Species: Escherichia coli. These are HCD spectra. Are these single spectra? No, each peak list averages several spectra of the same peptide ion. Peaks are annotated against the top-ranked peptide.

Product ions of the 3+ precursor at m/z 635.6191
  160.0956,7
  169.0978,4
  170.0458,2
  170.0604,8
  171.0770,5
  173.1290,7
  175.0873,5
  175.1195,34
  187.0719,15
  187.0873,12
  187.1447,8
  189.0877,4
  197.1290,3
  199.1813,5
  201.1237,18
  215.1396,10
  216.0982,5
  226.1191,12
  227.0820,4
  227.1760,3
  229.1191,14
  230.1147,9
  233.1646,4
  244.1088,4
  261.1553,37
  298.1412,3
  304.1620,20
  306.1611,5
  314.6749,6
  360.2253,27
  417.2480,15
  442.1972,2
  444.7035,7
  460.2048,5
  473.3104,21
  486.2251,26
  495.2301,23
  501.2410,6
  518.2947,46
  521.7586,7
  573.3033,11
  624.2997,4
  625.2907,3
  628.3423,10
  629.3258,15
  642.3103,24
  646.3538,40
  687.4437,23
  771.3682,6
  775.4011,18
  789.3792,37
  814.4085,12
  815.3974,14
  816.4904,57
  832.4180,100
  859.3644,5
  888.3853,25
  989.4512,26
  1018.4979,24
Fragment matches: 175.12 (y(1) +R), 304.16 (y(2) +E), 417.25 (y(3) +I), 518.29 (y(4) +T), 646.35 (y(5) +Q), 775.40 (y(6) +E), 832.42 (y(7) +G), 1018.50 (y(8) +W), 460.20 (b(4)), 628.34 (y(5)-H2O), 629.33 (y(5)-NH3), 314.67 (y(5)-H2O^2), 814.41 (y(7)-H2O), 815.40 (y(7)-NH3), 501.24 (y(8)-NH3^2), 442.20 (b(4)-H2O), 642.31 (b(6)-H3PO4), 789.38 (b(7)-H3PO4), 189.09 (a(2)), 187.07 (internal GE), 187.14 (internal TI-CO), 197.13 (internal TI-H2O), 215.14 (internal TI), 230.11 (internal QT), 244.11 (internal WG)
Proposed sequence: TDKDS[+79.9663]LFWGEQTIER 90%; or T[+79.9663]DKDSLFWGEQTIER 10%
Positional isomers that this scan does not fully resolve.
PTMs: phosphorylation on S5
Molecular formula: C80H122N21O31P
Intensity explained: 53%
Bonds covered: 9 of 14
Taxon: Escherichia coli
Residues the ladder does not order: T1-D4, S5-F7